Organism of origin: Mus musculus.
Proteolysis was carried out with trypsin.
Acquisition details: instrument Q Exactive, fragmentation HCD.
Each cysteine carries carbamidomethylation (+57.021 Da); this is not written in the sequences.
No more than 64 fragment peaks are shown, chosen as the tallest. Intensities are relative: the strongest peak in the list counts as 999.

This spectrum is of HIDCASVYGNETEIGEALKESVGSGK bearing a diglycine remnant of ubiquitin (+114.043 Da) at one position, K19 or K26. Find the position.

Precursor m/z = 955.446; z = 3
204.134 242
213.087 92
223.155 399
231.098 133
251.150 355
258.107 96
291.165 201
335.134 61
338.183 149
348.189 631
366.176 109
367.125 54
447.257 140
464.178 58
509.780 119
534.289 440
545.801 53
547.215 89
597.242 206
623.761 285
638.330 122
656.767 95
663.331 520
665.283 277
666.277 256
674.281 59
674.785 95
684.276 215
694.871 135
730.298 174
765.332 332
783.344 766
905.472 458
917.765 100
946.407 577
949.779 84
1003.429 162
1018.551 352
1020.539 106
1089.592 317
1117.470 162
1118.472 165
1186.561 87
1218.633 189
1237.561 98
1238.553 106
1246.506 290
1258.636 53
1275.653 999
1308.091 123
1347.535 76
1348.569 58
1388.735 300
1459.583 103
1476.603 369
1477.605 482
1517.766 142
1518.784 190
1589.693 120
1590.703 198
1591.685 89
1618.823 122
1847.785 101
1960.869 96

HIDCASVYGNETEIGEALK(+114.04)ESVGSGK, modified at K19. There is a fit between y4 at 348.189, y6 at 534.289 and y7 at 663.331 and K19, and none between y4 at 348.189, y6 at 534.289 and y7 at 663.331 and K26.

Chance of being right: 99%
Annotated peaks: 204.134 is y2; 213.087 is int(ET-H2O); 223.155 is a2; 231.098 is int(ET); 251.150 is b2; 258.107 is int(GEA); 291.165 is y3; 335.134 is int(YGN); 338.183 is a3; 348.189 is y4; 366.176 is b3; 447.257 is y5; 464.178 is int(YGNE); 509.780 is y9^2+; 534.289 is y6; 597.242 is b5; 623.761 is b11^2+; 638.330 is y12^2+; 663.331 is y7; 665.283 is b12-H2O^2+; 674.281 is b12^2+; 674.785 is b12^2+ 13C; 684.276 is b6; 694.871 is y13^2+; 730.298 is b13-NH3^2+; 765.332 is b7-H2O; 783.344 is b7; 905.472 is y8; 946.407 is b8; 949.779 is prec-NH3^3+; 1003.429 is b9; 1018.551 is y9; 1089.592 is y10; 1117.470 is b10; 1118.472 is b10 13C; 1218.633 is y11; 1246.506 is b11; 1258.636 is y12-NH3; 1275.653 is y12; 1388.735 is y13; 1459.583 is b13-NH3; 1476.603 is b13; 1477.605 is b13 13C; 1517.766 is y14; 1589.693 is b14; 1590.703 is b14 13C; 1618.823 is y15